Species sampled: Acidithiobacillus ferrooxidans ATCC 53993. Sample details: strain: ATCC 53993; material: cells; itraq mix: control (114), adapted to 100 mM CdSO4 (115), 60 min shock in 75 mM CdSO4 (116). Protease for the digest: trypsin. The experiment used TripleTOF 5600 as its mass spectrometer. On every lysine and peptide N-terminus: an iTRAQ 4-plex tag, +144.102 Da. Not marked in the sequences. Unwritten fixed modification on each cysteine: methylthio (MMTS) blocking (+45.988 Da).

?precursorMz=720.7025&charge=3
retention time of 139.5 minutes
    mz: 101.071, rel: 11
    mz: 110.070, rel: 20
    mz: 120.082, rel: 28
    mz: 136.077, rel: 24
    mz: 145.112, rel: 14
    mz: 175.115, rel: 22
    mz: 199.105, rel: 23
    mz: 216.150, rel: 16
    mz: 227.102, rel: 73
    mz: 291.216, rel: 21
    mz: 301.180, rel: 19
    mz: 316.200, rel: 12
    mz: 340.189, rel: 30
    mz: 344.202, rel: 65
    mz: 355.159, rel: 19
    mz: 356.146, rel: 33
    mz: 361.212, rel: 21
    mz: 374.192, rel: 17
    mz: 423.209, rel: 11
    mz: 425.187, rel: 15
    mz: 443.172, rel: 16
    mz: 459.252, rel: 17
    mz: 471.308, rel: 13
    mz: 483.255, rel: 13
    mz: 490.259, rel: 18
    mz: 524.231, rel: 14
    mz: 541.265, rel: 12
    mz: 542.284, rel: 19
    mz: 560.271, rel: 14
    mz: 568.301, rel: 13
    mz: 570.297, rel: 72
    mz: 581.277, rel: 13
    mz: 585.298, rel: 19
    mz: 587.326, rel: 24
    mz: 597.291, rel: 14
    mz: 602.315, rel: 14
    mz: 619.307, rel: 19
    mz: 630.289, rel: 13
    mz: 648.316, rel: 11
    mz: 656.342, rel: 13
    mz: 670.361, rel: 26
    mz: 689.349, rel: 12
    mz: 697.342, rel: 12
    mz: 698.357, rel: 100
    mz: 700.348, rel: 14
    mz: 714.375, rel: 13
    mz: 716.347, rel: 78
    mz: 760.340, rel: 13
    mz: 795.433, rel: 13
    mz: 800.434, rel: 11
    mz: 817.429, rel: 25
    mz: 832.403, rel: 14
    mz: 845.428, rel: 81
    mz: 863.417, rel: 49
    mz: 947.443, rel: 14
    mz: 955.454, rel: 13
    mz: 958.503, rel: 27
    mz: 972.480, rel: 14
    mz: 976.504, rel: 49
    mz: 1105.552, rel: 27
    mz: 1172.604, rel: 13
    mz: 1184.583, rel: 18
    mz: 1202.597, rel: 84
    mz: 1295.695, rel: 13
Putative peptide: AQPEQFLPEIFPEESVR
Conf.: 99%
Elemental formula: C96[13C]3H150N23[15N]O30 | Theoretical neutral mass: 2159.1021 Da | Explained intensity: 64% | Species: Acidithiobacillus ferrooxidans | Order taken from the database: P3-E4, S15-V16
Matched peaks:
m/z 175.12: y1
m/z 361.21: y3
m/z 490.26: y4
m/z 619.31: y5
m/z 716.35: y6
m/z 863.42: y7
m/z 976.50: y8
m/z 1105.55: y9
m/z 1202.60: y10
m/z 216.15: b1
m/z 344.20: b2
m/z 570.30: b4
m/z 698.36: b5
m/z 845.43: b6
m/z 958.50: b7
m/z 1184.58: b9
m/z 423.21: y7-18^2+
m/z 670.36: a5
m/z 817.43: a6
m/z 199.11: int(PE-28)
m/z 227.10: int(PE)
m/z 355.16: int(QPE)
m/z 356.15: int(PEE)
m/z 443.17: int(PEES)
m/z 101.07: Q immonium
m/z 120.08: F immonium